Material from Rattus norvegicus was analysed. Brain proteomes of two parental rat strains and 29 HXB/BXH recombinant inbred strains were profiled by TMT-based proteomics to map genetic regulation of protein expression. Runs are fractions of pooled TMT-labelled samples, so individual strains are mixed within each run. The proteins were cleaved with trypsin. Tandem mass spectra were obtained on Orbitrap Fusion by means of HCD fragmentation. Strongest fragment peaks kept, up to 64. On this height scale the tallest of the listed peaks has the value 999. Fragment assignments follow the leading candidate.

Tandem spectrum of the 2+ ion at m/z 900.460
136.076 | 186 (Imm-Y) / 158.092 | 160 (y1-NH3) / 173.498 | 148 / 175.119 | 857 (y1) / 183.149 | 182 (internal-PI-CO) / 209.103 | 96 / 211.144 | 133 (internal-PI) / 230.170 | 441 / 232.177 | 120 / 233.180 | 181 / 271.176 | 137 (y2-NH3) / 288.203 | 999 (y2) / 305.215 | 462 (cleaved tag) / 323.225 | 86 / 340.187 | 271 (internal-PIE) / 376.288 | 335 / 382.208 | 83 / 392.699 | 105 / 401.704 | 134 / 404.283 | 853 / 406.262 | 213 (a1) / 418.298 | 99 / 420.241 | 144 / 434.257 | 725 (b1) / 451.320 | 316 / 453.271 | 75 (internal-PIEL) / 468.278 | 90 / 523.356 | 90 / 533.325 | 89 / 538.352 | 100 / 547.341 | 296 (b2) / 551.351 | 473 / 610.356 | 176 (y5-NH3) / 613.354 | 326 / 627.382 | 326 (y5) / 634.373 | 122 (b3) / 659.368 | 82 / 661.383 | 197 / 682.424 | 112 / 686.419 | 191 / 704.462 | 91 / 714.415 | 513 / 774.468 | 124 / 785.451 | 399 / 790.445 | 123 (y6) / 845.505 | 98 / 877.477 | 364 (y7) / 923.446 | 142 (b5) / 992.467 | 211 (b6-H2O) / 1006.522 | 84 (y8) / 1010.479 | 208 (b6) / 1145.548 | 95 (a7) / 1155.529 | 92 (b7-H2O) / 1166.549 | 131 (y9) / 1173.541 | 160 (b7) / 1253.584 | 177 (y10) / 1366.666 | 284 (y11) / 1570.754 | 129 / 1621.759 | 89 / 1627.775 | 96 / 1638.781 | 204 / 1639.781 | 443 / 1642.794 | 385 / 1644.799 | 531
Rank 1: [TMTpro]-ELSC[Carbamidomethyl]ESYPIELR
Probability correct: 99%
Formula: C72[13C]7H127N17[15N]2O26S
Theoretical neutral mass: 1798.9096 Da
Neutral mass: 1798.905 Da
Order not shown by the fragments: P8-E10